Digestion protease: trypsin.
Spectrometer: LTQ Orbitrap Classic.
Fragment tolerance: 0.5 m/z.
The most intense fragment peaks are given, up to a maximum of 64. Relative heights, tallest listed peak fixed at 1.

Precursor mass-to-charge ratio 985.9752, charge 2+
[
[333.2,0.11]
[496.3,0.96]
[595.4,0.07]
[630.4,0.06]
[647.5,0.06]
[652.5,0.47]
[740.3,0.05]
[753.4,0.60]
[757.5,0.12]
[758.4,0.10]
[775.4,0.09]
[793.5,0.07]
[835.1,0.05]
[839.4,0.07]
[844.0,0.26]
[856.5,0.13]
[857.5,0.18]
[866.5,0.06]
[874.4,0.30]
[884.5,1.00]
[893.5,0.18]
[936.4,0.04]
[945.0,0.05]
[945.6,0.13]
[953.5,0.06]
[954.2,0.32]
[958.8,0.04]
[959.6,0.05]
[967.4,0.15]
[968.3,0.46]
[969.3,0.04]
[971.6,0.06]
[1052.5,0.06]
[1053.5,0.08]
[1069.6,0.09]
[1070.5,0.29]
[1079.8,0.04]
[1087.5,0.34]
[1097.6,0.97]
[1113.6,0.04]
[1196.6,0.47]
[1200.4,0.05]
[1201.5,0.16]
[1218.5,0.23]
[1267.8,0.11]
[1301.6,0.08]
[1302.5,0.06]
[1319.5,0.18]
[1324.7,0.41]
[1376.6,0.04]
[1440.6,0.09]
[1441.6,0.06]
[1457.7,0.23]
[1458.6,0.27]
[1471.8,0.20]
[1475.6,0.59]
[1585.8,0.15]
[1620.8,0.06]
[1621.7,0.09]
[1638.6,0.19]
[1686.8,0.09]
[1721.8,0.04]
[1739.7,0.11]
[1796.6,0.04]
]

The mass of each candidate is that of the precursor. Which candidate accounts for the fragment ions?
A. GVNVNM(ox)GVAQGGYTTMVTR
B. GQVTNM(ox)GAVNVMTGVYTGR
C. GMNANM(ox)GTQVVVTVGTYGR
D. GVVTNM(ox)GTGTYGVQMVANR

The answer is GQVTNM(ox)GAVNVMTGVYTGR, option B.

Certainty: very high
Fragment assignments: [(333.2, "y3"), (496.3, "y4"), (595.4, "y5"), (630.4, "b6-NH3"), (647.5, "b6"), (652.5, "y6"), (753.4, "y7"), (757.5, "b8-H2O"), (775.4, "b8"), (793.5, "y15++"), (835.1, "y16-H2O++"), (844.0, "y16++"), (856.5, "b9-H2O"), (857.5, "b9-NH3"), (866.5, "y8-H2O"), (874.4, "b9"), (884.5, "y8"), (893.5, "y17++"), (971.6, "b10-NH3"), (1069.6, "b11-H2O"), (1070.5, "b11-NH3"), (1087.5, "b11"), (1097.6, "y10"), (1196.6, "y11"), (1201.5, "b12-NH3"), (1218.5, "b12"), (1267.8, "y12"), (1301.6, "b13-H2O"), (1319.5, "b13"), (1324.7, "y13"), (1376.6, "b14"), (1457.7, "b15-H2O"), (1458.6, "b15-NH3"), (1471.8, "y14"), (1475.6, "b15"), (1585.8, "y15"), (1620.8, "b16-H2O"), (1621.7, "b16-NH3"), (1638.6, "b16"), (1686.8, "y16"), (1721.8, "b17-H2O"), (1739.7, "b17"), (1796.6, "b18")]